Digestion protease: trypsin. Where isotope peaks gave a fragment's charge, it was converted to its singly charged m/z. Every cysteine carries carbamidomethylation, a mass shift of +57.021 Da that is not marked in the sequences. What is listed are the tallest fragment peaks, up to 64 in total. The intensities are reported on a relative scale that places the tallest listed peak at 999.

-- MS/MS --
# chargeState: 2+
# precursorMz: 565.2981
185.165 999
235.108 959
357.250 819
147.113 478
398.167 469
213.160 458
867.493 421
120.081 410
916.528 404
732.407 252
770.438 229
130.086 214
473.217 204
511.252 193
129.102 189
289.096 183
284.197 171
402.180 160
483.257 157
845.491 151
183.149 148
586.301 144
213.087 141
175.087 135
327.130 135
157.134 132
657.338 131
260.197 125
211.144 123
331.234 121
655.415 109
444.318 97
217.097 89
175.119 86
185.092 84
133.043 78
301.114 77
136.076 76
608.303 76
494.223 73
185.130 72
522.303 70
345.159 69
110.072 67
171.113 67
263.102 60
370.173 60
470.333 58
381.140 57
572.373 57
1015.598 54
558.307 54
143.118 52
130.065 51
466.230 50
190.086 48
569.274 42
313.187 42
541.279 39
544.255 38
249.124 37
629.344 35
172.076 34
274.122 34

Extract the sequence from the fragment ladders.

The uncharged mass of the precursor at m/z 565.2981 (2+) is 1128.582 Da.

y ladder (C-terminus first), start = water + proton (19.018):
y1 147.113: +128.095 = K
y2 260.197: +113.084 = L/I
y3 357.250: +97.053 = P
y4 470.333: +113.083 = L/I
y6 655.415: +185.082 = maybe A + N, or G + Q; order not shown
y7 770.438: +115.023 = D
y8 867.493: +97.055 = P
Beyond the last y ion, up to the whole peptide (MH+): 262.10 = maybe D + F, or M + M; order not shown

That gives [262.10]PD[185.082]LPLK; these steps do not settle the rest. Each L may be isoleucine.

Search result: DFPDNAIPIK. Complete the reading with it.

The gap of 262.10 is DF, calculated 262.095.
The gap of 185.082 is NA, calculated 185.080.
Its calculated mass is 1128.582 Da, and the precursor gives 1128.582.

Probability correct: 99%
Assigned peaks: immonium F = 120.081, y1-H2O = 129.102, y1-NH3 = 130.086, y1 = 147.113, a2 = 235.108, y2 = 260.197, b2 = 263.102, internal DNA = 301.114, internal PDN = 327.130, y3 = 357.250, internal PDNA = 398.167, y4 = 470.333, internal PDNAI = 511.252, internal PDNAIP = 608.303, y6 = 655.415, y7 = 770.438, y8 = 867.493